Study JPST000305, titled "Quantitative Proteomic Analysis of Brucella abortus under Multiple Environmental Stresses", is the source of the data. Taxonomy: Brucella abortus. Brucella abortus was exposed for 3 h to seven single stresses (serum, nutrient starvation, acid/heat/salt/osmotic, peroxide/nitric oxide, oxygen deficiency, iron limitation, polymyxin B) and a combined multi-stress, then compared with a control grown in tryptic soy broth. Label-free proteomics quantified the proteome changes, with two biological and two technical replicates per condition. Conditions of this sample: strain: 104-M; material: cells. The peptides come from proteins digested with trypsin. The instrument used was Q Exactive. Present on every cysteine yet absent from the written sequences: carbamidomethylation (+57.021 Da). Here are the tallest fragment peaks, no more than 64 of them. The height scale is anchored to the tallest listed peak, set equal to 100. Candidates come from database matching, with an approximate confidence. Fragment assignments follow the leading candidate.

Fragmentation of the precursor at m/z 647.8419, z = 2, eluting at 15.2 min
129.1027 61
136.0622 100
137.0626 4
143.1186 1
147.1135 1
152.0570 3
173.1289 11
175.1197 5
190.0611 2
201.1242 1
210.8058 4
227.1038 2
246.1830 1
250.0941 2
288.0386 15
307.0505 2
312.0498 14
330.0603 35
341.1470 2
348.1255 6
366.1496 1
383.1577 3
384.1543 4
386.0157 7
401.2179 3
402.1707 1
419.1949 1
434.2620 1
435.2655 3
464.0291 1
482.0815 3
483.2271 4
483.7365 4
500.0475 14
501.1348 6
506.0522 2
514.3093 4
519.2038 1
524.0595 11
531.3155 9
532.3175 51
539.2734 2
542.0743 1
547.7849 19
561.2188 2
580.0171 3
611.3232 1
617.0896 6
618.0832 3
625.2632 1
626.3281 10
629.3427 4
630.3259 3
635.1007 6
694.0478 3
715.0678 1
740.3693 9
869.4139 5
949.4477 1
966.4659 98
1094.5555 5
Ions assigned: 175.1197 -> y1 +R, 401.2179 -> y3 +PE, 626.3281 -> y5 +PQ, 740.3693 -> y6 +N, 869.4139 -> y7 +E, 966.4659 -> y8 +P, 483.7365 -> y8^2+, 1094.5555 -> y9 +K, 547.7849 -> y9^2+, 201.1242 -> b2 +SI, 949.4477 -> y8-NH3, 539.2734 -> y9-NH3^2+, 173.1289 -> a2, 341.1470 -> PEN internal
Hits:
  SIKPENPQPER, 0.99
Formula: C55H91N17O19
Calculated monoisotopic mass: 1293.6677 Da
Share of listed intensity explained: 29%
Bonds covered: 7 of 10
Taxon: Brucella abortus
Precursor neutral mass: 1293.669 Da